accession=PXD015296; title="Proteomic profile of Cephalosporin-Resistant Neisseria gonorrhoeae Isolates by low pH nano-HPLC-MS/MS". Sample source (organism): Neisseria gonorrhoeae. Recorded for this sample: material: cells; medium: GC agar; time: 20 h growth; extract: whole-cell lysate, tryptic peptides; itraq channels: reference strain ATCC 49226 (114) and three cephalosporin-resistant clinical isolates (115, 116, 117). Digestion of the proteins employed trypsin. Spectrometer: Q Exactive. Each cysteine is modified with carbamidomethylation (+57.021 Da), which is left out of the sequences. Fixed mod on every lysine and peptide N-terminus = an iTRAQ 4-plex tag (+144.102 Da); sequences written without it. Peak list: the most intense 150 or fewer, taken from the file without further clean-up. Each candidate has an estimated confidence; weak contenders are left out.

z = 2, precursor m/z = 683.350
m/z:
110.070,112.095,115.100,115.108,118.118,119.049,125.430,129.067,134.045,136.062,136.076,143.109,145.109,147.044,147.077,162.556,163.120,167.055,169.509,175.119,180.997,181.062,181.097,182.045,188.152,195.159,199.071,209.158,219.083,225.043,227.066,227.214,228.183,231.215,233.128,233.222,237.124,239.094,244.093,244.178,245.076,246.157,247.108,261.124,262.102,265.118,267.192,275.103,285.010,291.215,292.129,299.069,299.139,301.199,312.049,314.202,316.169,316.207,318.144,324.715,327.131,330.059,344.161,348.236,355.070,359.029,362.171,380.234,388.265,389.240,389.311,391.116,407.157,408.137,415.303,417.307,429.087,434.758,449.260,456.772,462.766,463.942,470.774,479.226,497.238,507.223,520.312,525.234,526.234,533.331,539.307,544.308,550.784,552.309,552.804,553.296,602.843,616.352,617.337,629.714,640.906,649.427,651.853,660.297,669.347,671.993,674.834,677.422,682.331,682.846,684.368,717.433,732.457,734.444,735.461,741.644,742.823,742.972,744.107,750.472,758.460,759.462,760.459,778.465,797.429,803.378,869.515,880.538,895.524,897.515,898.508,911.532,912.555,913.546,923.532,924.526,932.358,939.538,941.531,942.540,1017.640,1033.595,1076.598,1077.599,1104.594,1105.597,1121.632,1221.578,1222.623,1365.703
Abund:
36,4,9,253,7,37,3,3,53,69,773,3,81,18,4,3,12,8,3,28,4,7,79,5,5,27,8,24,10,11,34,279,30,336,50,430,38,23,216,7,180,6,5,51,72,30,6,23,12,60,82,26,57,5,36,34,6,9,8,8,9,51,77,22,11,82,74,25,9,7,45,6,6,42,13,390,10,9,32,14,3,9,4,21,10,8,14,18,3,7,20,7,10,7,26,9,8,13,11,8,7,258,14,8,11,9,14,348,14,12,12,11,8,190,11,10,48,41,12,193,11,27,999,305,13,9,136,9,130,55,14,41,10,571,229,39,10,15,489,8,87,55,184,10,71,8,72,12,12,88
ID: KPYTYYQD [0.99]
Molecular formula: C59[13C]6H92N12[15N]2O18 | Theoretical neutral mass: 1364.6856 Da | Explained intensity: 58% | Bonds covered: 6 of 7 | Observed mass: 1364.685 Da
Marked peaks:
- b4-H2O, 760.459
- imm. Y, 136.076
- b5, 941.531
- b1, 417.307
- b3, 677.422
- b4, 778.465
- a3, 649.427
- reporter ion, 115.108
- b5-H2O, 923.532
- y2-H2O, 244.093
- a4, 750.472
- a6, 1076.598
- y2-NH3, 245.076
- internal YQ, 292.129
- cleaved tag, 145.109
- internal PYT-H2O, 344.161
- internal PYT, 362.171
- y2, 262.102
- b6, 1104.594
- internal YY-CO, 299.139
- y1, 134.045
- internal PY, 261.124
- internal PY-CO, 233.128
- a1, 389.311
- y3-NH3, 408.137
- internal YT-CO, 237.124
- internal YT, 265.118
- b6++, 552.804
- internal PYTY, 525.234
- prec-NH3++, 674.834
- y7-NH3, 932.358
- a6 isotope, 1077.599
- internal YY, 327.131
- b5 isotope, 942.540
- b6 isotope, 1105.597
- y3-H2O, 407.157
- internal YT-H2O, 247.108
- internal PYTY isotope, 526.234